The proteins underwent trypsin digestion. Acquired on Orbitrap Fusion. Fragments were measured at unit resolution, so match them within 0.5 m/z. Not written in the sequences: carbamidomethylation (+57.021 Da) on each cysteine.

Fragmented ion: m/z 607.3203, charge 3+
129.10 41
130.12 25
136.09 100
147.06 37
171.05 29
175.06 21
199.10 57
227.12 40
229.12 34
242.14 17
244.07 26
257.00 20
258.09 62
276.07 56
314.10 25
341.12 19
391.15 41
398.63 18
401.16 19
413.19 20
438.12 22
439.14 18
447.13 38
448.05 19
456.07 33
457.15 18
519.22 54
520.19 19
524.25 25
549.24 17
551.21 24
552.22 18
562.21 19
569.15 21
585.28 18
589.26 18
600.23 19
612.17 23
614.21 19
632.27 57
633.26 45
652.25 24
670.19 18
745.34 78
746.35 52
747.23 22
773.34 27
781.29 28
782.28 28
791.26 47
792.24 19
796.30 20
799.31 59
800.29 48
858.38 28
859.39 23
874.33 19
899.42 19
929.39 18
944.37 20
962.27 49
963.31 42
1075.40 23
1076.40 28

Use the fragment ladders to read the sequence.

The precursor ion (m/z 607.3203, charge 3+) has a neutral mass of 1818.939 Da.

With water plus a proton (19.018) as the starting point, the y ladder from the C-terminus reads:
y1 147.06: +128.04 = K/Q
y2 276.07: +129.01 = E
y3 391.15: +115.08 = D
y4 519.22: +128.07 = K/Q
y5 632.27: +113.05 = L/I
y6 745.34: +113.07 = L/I
y7 858.38: +113.04 = L/I
What remains between the final y ion and the whole peptide (MH+)? 961.57 = a gap, left open

Series: b; read from: N-terminus; start: a proton (1.007):
b2 175.06: +174.05 = possibly S + S
b(n) 456.07: +281.01 = a gap, left open
b(n) 569.15: +113.08 = L/I
b(n) 670.19: +101.04 = T
b(n) 799.31: +129.12 = E
b(n) 962.27: +162.96 = Y
b(n) 1075.40: +113.13 = L/I

Putting the steps together: [174.05][281.01]LTEYLLL(K/Q)DE(K/Q). This is not a full sequence. Leu and Ile weigh the same, so both are written L.

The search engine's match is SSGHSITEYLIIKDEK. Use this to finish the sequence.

Gap 174.05 -> SS (174.064)
Gap 281.01 -> GHS (281.112)
Total: 1818.936 Da calculated, 1818.939 Da from the precursor.

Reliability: very high, 99%
Ion assignments: 129.10 (y1-H2O); 136.09 (imm(Y)); 147.06 (y1); 175.06 (b2); 276.07 (y2); 341.12 (a4 or y8^3+); 391.15 (y3); 438.12 (b5-H2O); 456.07 (b5); 519.22 (y4); 520.19 (y4 isotope); 549.24 (y14^3+); 551.21 (b6-H2O); 569.15 (b6); 632.27 (y5); 652.25 (b7-H2O); 670.19 (b7); 745.34 (y6); 773.34 (b14^2+); 781.29 (b8-H2O); 799.31 (b8); 858.38 (y7); 944.37 (b9-H2O); 962.27 (b9); 1075.40 (b10)